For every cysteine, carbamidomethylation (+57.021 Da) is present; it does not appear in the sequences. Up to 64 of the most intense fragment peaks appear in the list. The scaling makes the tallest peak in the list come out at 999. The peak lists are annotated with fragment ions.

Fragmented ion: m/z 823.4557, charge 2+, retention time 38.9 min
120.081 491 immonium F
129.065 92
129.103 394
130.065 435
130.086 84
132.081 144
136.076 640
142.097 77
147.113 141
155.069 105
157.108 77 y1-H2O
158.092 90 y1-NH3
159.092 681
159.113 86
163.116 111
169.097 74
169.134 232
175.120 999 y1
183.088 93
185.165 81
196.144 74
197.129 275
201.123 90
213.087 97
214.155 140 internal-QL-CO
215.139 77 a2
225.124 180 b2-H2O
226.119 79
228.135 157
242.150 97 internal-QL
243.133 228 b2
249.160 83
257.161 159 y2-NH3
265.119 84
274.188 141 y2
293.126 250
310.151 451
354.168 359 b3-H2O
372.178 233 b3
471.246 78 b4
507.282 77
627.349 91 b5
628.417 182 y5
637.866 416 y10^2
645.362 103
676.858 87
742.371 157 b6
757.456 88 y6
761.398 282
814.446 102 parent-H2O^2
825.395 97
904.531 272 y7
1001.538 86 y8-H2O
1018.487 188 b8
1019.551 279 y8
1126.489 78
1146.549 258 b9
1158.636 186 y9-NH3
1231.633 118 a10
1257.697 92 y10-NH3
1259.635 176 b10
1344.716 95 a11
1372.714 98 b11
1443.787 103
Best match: (fo)-LTEVRDFEQLIVR
Conf.: strong
Modifications: formylation on the N-terminus; Calculated monoisotopic mass: 1644.8835 Da; Share of listed intensity explained: 51%; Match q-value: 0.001; Precursor neutral mass: 1644.897 Da; Order taken from the database: L1-T2

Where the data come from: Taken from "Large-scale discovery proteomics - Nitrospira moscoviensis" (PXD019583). Biological source: Nitrospira moscoviensis. Sample conditions: strain: M-1; genome: NZ_CP011801.1; material: cells; medium: NOB mineral salts medium with nitrite; setting: membrane bioreactor, steady state; extract: membrane protein fraction (DDM solubilised). Peptides were produced with trypsin as the protease. Mass spectrometer: Q Exactive.